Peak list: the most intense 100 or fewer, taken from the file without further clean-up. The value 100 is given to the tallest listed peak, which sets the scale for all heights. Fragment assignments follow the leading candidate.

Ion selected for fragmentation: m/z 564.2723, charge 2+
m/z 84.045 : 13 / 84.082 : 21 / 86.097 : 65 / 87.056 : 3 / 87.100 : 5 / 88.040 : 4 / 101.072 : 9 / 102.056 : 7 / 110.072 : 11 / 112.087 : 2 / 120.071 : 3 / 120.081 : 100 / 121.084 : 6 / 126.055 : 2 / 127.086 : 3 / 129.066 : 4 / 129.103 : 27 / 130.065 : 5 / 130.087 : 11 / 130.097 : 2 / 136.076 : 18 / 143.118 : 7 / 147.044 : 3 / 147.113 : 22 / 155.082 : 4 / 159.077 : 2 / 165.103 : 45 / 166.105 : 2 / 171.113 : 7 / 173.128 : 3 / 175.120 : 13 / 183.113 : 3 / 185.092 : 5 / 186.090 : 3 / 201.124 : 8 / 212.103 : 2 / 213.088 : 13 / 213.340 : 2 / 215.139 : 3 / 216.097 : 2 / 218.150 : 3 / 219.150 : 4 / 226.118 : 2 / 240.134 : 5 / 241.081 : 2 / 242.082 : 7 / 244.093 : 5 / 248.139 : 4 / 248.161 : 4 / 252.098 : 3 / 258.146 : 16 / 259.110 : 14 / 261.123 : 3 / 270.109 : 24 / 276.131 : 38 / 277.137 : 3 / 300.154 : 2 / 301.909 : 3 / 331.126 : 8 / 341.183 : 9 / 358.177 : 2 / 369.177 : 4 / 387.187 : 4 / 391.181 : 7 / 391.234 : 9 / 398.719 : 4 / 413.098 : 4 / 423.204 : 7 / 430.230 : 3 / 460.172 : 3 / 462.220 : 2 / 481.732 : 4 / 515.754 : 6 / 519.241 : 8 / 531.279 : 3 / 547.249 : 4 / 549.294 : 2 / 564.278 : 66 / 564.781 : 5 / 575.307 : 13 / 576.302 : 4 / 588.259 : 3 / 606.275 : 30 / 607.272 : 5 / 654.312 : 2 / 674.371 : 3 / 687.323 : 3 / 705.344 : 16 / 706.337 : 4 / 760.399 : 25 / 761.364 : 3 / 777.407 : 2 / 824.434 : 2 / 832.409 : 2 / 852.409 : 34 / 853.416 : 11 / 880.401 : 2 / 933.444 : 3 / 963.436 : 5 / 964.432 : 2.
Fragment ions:
y1 +K: 147.113
y3 +DE: 391.181
y4 +A: 462.220
y5 +G: 519.241
y6 +S: 606.275
y7 +V: 705.344
y8 +F: 852.409
b2 +FQ: 276.131
b3 +F: 423.204
y1-18: 129.103
y1-17: 130.087
y2-18: 258.146
y6-18: 588.259
y9-18^2: 481.732
b2-17: 259.110
a2: 248.139
int SGA: 216.097
int GAD: 244.093
int SGAD: 331.126
E-18 immonium: 84.045
K-17 immonium: 84.082
D immonium: 88.040
Q immonium: 101.072
E immonium: 102.056
F immonium: 120.081
F immonium+i: 121.084
b2+i: 277.137
y6+i: 607.272
y8+i: 853.416
Peptide: FQFVSGADEK [confident]
PTMs: none
Elemental formula: C51H74N12O17
Calculated mass: 1126.5295 Da
Intensity explained: 46%
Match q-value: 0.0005
Source protein: Elongator complex protein 2 (ELP2, Q6IA86)
Taxon: Homo sapiens
Measured neutral mass: 1126.530 Da
Order taken from the database: F1-Q2, D8-E9

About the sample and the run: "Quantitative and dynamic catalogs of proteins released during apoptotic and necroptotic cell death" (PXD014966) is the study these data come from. Sample organism: Homo sapiens. Recorded for this sample: time: 7 h; method: label-free. Proteins were digested with trypsin. Frag. method: HCD.